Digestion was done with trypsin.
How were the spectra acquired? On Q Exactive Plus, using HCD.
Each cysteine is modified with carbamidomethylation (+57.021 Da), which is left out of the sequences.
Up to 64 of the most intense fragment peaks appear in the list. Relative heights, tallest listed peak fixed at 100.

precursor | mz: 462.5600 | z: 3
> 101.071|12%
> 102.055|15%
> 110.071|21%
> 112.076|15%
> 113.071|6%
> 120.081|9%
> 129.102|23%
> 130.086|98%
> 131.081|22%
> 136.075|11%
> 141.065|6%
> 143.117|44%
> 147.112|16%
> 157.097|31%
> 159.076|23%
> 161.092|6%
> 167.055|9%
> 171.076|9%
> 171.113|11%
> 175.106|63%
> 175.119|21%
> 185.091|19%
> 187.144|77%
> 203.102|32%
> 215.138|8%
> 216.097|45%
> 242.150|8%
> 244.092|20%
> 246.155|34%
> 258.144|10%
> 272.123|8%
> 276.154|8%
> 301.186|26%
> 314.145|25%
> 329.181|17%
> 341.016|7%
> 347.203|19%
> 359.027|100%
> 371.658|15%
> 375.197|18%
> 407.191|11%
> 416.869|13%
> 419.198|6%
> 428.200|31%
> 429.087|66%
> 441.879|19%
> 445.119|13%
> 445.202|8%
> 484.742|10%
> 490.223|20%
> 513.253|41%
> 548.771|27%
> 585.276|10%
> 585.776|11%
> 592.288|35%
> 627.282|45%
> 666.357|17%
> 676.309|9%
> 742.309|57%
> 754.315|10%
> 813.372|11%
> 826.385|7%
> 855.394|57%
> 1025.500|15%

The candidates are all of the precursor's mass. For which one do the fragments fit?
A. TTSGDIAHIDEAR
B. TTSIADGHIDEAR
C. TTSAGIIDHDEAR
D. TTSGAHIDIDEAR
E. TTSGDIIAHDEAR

C, sequence TTSAGIIDHDEAR. Matched b and y ion counts: 7 for A, 7 for B, 16 for C, 8 for D and 9 for E.

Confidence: 99%
Fragment assignments:
102.055 imm(E)
110.071 imm(H)
175.106 a2
175.119 y1
185.091 b2-H2O
203.102 b2
216.097 internal SAG
242.150 internal AGI
246.155 y2
272.123 b3-H2O
314.145 y5++
329.181 internal SAGI
371.658 y6++
375.197 y3
419.198 y7-H2O++
428.200 y7++
484.742 y8++
490.223 y4
513.253 y9++
548.771 y10++
592.288 y11++
627.282 y5
742.309 y6
855.394 y7
1025.500 y9